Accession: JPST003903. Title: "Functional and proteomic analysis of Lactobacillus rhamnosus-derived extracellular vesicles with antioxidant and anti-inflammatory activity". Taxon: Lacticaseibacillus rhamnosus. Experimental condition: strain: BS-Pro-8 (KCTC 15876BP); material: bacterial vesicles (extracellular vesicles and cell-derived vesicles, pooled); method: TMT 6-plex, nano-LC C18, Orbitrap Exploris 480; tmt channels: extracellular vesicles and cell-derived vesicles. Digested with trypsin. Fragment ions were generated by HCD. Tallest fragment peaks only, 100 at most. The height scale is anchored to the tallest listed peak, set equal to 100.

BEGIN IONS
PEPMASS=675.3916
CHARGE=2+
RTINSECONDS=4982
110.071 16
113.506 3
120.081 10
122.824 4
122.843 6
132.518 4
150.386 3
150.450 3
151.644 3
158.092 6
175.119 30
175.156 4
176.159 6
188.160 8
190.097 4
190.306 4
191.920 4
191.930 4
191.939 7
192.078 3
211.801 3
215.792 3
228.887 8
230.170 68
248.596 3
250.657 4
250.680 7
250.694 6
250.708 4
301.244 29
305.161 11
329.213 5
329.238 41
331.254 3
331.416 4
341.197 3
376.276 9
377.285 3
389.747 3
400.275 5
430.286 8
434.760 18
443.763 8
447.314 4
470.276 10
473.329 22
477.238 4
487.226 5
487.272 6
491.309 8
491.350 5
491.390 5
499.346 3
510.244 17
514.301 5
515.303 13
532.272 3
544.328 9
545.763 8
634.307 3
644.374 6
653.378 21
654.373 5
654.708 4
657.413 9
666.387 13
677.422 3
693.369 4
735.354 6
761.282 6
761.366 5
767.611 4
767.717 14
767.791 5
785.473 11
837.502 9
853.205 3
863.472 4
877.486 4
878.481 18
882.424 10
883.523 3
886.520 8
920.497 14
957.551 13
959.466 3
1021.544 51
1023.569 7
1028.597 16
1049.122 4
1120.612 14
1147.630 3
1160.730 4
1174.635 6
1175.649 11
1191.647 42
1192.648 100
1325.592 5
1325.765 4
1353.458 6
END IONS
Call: [+229.1629]-VTGGLQTAAFR
P(correct): 0.99
PTMs: a TMT 6/10/11-plex tag on the N-terminus; Chemical formula: C57[13C]4H101N16[15N]O17; Intensity explained: 36%; Observed mass: 1348.769 Da
Annotated peaks:
immonium F 120.081
y1-NH3 158.092
y1 175.119
intact tag 230.170
a1 301.244
y2-NH3 305.161
b1 329.238
b2 430.286
b4 544.328
b5 657.413
parent-H2O 2+ 666.387
y6 693.369
b6 785.473
y8 863.472
b7 886.520
y9 920.497
b8 957.551
y10 1021.544
b9 1028.597